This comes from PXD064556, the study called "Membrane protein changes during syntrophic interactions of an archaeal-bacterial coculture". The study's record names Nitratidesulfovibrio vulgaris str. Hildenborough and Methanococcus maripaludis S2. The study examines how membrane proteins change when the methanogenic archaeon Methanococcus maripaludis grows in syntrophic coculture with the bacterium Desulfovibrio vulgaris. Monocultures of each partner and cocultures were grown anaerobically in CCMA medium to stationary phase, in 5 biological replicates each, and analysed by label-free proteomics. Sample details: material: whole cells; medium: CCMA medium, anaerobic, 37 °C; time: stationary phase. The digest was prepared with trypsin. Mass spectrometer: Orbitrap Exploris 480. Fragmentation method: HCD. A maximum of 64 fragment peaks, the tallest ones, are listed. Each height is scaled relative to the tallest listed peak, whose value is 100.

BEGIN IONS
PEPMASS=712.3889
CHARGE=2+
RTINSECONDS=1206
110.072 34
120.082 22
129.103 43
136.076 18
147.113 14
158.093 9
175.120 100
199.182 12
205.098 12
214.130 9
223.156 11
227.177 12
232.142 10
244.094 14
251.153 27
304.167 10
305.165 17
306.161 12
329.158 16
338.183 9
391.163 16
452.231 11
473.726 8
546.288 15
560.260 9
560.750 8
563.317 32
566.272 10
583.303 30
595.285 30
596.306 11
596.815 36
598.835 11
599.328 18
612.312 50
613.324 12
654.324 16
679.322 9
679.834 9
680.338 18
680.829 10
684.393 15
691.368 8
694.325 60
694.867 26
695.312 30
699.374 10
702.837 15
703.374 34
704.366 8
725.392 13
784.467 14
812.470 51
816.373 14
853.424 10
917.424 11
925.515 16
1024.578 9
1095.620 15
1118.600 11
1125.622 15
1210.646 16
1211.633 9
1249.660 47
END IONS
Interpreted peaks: 158.093 -> y1-NH3, 175.120 -> y1, 214.130 -> b2, 329.158 -> b3, 595.285 -> y5-NH3, 596.815 -> y11-H2O(2+), 612.312 -> y5, 699.374 -> b7, 703.374 -> p-H2O(2+), 725.392 -> y6, 784.467 -> a8, 812.470 -> b8, 925.515 -> y8, 1024.578 -> y9, 1095.620 -> y10, 1210.646 -> y11, 1249.660 -> b12
Interpretation: GRDAVSLLPPQDR - confident, 99%
Modified residues: none | Monoisotopic mass: 1422.7579 Da | Error: +3.7 ppm | Protein: Uncharacterized protein (DVU_1980, Q72AL2) | Position in protein: 64-76 | Taxon: Nitratidesulfovibrio vulgaris | Precursor neutral mass: 1422.763 Da